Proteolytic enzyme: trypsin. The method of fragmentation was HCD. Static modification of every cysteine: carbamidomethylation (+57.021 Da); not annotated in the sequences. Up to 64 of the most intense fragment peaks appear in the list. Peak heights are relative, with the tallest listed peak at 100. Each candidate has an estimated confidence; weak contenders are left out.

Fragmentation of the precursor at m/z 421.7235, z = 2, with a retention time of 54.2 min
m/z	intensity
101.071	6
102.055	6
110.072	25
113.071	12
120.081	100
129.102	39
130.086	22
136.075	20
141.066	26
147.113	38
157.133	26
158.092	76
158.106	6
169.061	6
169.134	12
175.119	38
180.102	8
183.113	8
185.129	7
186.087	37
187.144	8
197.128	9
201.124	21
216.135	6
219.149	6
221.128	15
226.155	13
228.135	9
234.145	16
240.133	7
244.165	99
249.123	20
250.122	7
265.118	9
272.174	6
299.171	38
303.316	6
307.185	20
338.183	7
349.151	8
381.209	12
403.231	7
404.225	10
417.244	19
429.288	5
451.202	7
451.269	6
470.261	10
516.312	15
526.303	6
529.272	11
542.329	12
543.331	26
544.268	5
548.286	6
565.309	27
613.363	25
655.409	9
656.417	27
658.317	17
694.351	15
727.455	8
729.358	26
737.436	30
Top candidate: IANYFSK (confident)
Modified residues: none
Formula: C40H59N9O11
Precursor mass error: -1.1 ppm
Intensity explained: 32%
Bond coverage: 6 of 6
Matched peaks: y1 at 147.113; y2 at 234.145; y3 at 381.209; y5 at 658.317; y6 at 729.358; b2 at 185.129; b3 at 299.171; y1-H2O at 129.102; y1-NH3 at 130.086; y2-H2O at 216.135; a2 at 157.133; ANY internal at 349.151; immonium F at 120.081; immonium Y at 136.075